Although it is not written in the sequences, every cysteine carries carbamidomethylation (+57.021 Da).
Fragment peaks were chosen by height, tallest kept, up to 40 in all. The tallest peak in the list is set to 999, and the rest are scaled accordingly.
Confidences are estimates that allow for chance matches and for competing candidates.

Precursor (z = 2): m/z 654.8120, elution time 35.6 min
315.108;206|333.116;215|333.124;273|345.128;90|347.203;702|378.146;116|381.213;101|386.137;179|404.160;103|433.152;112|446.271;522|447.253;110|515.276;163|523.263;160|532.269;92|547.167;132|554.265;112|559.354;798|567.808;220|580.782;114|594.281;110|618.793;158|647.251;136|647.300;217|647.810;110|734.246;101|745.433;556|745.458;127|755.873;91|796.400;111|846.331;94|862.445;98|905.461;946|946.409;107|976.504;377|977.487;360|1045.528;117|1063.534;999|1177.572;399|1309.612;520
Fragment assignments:
315.108	b3-H2O
333.124	b3
347.203	y3
404.160	b4
433.152	int NSAC
446.271	y4
523.263	y9-H2O²⁺
532.269	y9²⁺
547.167	b5-NH3
559.354	y5
580.782	y10-NH3²⁺
745.433	y6
846.331	b7-NH3
905.461	y7
976.504	y8
1045.528	y9-H2O
1063.534	y9
1177.572	y10
Candidate: MNSACWLVTAR, probability 0.99
Mods: only the fixed ones
Error: -1.5 ppm
Bonds covered: 8 of 10
Source protein: Methyltransferase (CCNA_03610, A0A0H3CDJ7)
Position in protein: 265-275
Protein's organism: Caulobacter vibrioides
Observed mass: 1307.609 Da
Residues whose order the peaks leave open: T9-R11

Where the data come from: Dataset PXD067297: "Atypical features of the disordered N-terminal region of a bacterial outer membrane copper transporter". Origin (species): Caulobacter vibrioides NA1000. Experimental condition: strain: NA1000; medium: PYE. Proteins were proteolysed with trypsin. Acquisition instrument: timsTOF Pro.